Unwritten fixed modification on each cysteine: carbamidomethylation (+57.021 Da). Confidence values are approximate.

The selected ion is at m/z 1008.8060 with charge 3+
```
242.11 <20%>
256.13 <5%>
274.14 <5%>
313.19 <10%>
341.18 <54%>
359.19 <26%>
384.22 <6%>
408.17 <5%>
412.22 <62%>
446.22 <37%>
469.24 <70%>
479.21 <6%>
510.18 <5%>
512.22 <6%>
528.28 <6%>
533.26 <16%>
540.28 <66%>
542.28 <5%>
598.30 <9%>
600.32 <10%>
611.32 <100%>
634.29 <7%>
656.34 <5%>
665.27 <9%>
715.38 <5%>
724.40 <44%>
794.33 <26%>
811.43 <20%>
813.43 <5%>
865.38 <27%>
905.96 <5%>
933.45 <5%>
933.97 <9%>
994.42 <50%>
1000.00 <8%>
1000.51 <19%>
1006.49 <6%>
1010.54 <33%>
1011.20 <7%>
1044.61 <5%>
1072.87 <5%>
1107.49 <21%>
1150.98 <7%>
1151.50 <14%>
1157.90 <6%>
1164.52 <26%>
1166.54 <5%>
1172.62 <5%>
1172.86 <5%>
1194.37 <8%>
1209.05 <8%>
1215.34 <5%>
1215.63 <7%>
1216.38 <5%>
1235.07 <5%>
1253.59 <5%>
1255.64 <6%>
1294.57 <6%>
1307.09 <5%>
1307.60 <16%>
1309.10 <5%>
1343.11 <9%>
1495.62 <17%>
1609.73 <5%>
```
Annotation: 242.11 [b2] | 313.19 [a3] | 341.18 [b3] | 359.19 [y3] | 384.22 [a4] | 412.22 [b4] | 446.22 [y4] | 469.24 [b5] | 479.21 [int YLSD] | 533.26 [y5] | 540.28 [b6] | 611.32 [b7] | 634.29 [y6] | 724.40 [b8] | 794.33 [y7] | 811.43 [b9] | 865.38 [y8] | 994.42 [y9] | 1010.54 [b11] | 1107.49 [y10] | 1150.98 [y21++] | 1164.52 [y11] | 1307.09 [y25++] | 1495.62 [y14]
Best candidate: [Acetyl]-AQVAGAALSQAGWYLSDEGIEACTSSPDK
Assignment confidence: high, 99%
PTMs: acetylation on the N-terminus
Bonds covered: 19 of 28
Protein match: Isoform 3 of Tudor domain-containing protein 3 (TDRD3, Q9H7E2-3)
Taxon: Homo sapiens
Residues whose order the peaks leave open: A1-Q2, Q10-A11, G12-L15, S16-E18, P27-K29

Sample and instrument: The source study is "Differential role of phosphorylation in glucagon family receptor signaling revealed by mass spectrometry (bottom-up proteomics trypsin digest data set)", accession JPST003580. The specimen is from Homo sapiens. Experimental condition: strain: FreeStyle 293-F; material: cells; treatment: biotinylated GCGR agonist; dose: 1 µM; time: 10 min. Proteins were digested with trypsin.